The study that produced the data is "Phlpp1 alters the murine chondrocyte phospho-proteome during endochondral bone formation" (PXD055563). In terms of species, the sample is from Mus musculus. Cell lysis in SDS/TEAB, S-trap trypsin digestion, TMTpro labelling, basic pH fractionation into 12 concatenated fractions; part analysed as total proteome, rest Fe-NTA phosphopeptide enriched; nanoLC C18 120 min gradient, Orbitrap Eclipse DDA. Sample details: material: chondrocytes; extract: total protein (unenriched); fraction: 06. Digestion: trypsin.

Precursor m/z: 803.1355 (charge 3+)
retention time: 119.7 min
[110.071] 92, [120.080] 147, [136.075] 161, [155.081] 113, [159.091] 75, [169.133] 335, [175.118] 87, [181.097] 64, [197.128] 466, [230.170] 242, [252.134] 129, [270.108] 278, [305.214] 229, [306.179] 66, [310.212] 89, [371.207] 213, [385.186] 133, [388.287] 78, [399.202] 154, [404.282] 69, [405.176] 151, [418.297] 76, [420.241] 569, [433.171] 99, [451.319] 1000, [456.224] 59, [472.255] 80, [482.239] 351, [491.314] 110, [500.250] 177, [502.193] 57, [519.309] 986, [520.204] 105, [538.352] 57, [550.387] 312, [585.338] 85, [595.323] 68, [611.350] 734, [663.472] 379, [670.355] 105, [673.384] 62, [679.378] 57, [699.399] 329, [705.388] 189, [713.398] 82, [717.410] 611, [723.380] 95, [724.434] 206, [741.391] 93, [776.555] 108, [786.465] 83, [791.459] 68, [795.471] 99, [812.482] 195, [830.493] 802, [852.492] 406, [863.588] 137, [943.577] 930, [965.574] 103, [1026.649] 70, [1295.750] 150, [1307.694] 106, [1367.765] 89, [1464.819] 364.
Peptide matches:
  (tmtpro)-DVPTILPPGFTIGAIC(cam)K(tmtpro) (0.99)
Formula: C99[13C]14H185N21[15N]4O29S
Theoretical neutral mass: 2406.3842 Da
Neutral mass: 2406.385 Da
Order not shown by the fragments: P3-T4, P8-T11
Peaks accounted for:
m/z 120.08: imm. F
m/z 155.08: int PG
m/z 169.13: int VP-CO
m/z 197.13: int VP
m/z 252.13: int PPG
m/z 305.21: whole tag
m/z 306.18: y_2++
m/z 399.20: int PPGF
m/z 420.24: b_1
m/z 451.32: y_1
m/z 491.31: a_2
m/z 500.25: int PPGFT
m/z 519.31: b_2
m/z 611.35: y_2
m/z 699.40: b_4-H2O
m/z 717.41: b_4
m/z 724.43: y_3
m/z 795.47: y_4
m/z 812.48: b_5-H2O
m/z 830.49: b_5
m/z 852.49: y_5
m/z 943.58: b_6
m/z 965.57: y_6
m/z 1367.77: y_10
m/z 1464.82: y_11